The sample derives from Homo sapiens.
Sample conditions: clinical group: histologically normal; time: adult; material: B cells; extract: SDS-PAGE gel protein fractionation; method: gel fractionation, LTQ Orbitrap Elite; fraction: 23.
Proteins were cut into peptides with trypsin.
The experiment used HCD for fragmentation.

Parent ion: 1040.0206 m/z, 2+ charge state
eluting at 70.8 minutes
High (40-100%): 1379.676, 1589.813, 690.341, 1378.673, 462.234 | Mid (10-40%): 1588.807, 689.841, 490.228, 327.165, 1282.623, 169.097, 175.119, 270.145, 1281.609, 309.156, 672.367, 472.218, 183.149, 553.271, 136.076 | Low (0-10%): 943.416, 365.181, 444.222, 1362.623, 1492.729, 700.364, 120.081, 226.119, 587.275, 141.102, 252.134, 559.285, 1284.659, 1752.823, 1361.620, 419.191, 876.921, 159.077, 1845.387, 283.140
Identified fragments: y1 +R (175.119); y4 +SQY (553.271); y7 +FNE (943.416); y10 +PQI (1281.609); y11 +P (1378.673); y11^2 (689.841); y13 +PL (1588.807); b2 +PA (169.097); b3 +T (270.145); b4 +G (327.165); b5 +Y (490.228); b6 +P (587.275); b7 +L (700.364); b3-H2O (252.134); b4-H2O (309.156); b5-H2O (472.218); a2 (141.102); a5 (462.234); a6 (559.285); a7 (672.367); int TG (159.077); int PQ (226.119); int TGYP (419.191); immonium F (120.081); immonium Y (136.076); y11^2 iso1 (690.341); y10 iso1 (1282.623); y11 iso1 (1379.676); y13 iso1 (1589.813)
ID: PATGYPLPPQIFNESQYR at M+1
Estimated confidence: 90%
Modified residues: none | Calculated monoisotopic mass: 2077.0269 Da | Source protein: Adapter SH3BGRL (SH3BGRL, O75368) | Protein's organism: Homo sapiens | Measured neutral mass: 2078.027 Da (M+1 peak)